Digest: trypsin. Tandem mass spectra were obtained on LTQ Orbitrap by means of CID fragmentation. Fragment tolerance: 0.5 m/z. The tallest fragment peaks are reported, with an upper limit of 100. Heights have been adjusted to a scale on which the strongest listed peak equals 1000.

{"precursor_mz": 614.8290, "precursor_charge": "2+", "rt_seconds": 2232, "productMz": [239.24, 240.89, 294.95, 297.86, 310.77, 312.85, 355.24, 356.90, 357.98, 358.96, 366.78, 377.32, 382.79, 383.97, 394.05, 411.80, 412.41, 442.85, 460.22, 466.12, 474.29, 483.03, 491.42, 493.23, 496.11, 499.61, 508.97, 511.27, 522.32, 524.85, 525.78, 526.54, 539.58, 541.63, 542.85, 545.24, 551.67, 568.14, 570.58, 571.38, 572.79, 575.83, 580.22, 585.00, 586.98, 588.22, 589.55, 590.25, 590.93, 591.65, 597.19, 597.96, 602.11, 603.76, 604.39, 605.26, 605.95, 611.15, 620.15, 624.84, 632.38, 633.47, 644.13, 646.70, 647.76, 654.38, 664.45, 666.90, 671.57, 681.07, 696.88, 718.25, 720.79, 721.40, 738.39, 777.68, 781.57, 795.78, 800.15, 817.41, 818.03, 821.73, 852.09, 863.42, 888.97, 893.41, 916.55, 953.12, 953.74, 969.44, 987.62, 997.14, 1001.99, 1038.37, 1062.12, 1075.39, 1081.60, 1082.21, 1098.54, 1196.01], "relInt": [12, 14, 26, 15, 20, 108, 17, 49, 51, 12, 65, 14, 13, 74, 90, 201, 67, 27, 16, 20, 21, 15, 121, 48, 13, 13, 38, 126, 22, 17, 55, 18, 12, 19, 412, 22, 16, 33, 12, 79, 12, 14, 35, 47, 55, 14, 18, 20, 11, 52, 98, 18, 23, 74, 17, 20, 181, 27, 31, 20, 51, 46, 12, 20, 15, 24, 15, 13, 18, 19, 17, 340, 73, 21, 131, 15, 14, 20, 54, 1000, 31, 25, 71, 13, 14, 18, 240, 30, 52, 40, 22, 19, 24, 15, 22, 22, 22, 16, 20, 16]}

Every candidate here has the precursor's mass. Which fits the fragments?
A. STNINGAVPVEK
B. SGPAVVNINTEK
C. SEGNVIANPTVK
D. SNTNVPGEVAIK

Choice B, SGPAVVNINTEK. Matching the b and y ions to the spectrum gives 4 for A, 17 for B, 3 for C and 4 for D.

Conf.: very high
Assigned peaks: 312.85 is b4, 394.05 is b5-H2O, 474.29 is y4-NH3, 491.42 is y4, 493.23 is b6-H2O, 511.27 is b6, 542.85 is y10^2, 571.38 is y11^2, 597.19 is a7, 605.95 is prec-H2O^2, 718.25 is y6, 721.40 is b8-NH3, 738.39 is b8, 817.41 is y7, 916.55 is y8, 969.44 is y9-H2O, 987.62 is y9